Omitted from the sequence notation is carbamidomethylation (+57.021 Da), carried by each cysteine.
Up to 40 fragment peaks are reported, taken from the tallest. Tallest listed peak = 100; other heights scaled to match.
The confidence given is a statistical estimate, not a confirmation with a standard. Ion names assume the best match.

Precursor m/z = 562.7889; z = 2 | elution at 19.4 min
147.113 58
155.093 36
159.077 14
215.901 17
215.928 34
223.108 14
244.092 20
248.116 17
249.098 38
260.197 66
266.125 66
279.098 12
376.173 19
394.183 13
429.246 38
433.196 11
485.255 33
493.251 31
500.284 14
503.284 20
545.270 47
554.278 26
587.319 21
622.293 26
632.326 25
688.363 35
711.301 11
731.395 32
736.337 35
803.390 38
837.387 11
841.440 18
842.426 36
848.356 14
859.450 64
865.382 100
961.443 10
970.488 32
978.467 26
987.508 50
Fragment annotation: 147.11 (y1 +K), 260.20 (y2 +L), 503.28 (y4 +NE), 632.33 (y5 +E), 731.40 (y6 +V), 859.45 (y7 +Q), 987.51 (y8 +Q), 266.13 (b2 +HQ), 394.18 (b3 +Q), 493.25 (b4 +V), 622.29 (b5 +E), 736.34 (b6 +N), 865.38 (b7 +E), 433.20 (b7++), 978.47 (b8 +L), 841.44 (y7-H2O), 842.43 (y7-NH3), 970.49 (y8-NH3), 485.26 (y8-H2O++), 248.12 (b2-H2O), 249.10 (b2-NH3), 376.17 (b3-H2O), 848.36 (b7-NH3), 961.44 (b8-NH3), 837.39 (a7), 554.28 (precursor-NH3++), 244.09 (internal EN)
Peptide: HQQVENELK
ID confidence: 99%
Molecular formula: C47H77N15O17
Theoretical neutral mass: 1123.5622 Da
Precursor error: +0.9 ppm
Share of listed intensity explained: 73%
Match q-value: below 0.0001
From protein: Utrophin (UTRN, A0AAA9TJR2)
Species: Bos taurus
Residues whose order the peaks leave open: none
Probable second peptide in the scan: ASYDTSAPNAK, charge 2, m/z 562.77; its peaks: 159.08 (b2), 429.25 (y4), 500.28 (y5), 587.32 (y6), 688.36 (y7), 803.39 (y8)

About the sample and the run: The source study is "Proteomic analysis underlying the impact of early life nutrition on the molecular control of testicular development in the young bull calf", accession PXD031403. The sample analysed here came from Bos taurus. Sample details: material: testes parenchyma. The digesting enzyme was trypsin. Instrument used: Q Exactive. Fragmentation used: HCD.